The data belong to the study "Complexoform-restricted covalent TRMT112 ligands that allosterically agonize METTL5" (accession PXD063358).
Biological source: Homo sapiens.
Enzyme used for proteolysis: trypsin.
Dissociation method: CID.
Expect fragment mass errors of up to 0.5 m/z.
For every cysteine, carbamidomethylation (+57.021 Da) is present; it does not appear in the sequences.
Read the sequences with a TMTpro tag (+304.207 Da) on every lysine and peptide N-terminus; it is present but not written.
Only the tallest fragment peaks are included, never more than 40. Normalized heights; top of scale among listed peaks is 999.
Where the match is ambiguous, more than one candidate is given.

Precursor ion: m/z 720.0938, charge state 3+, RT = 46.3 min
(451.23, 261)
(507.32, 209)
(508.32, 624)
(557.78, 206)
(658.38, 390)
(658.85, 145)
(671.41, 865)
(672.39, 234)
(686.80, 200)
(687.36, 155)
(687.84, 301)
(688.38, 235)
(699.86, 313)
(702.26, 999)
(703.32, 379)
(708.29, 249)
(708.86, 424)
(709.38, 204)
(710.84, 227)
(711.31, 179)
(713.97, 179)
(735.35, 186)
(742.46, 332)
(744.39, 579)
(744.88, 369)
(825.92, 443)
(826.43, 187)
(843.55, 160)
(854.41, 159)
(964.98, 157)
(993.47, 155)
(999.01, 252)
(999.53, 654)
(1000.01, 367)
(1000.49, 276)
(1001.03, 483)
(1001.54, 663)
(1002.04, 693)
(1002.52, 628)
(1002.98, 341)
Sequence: KYLTSNTAYGK
ID confidence: 0.99
Also possible: none
PTMs: only the fixed ones
Molecular formula: C80[13C]21H163N17[15N]6O27
Calculated monoisotopic mass: 2157.2615 Da
Precursor error: -0.9 ppm
Matched intensity: 36%
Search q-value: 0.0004
From protein: Pantothenate kinase 1 (PANK1, Q8TE04)
Location: 275-285
Precursor neutral mass: 2157.260 Da
Annotation: 451.23: y1 | 507.32: b3++ | 508.32: y2 | 557.78: b4++ | 658.38: b6++ | 671.41: y3 | 672.39: y3 M+1 | 708.86: b7++ | 711.31: y10++ | 742.46: y4 | 744.39: b8++ | 825.92: b9++ | 843.55: y5 | 854.41: b10++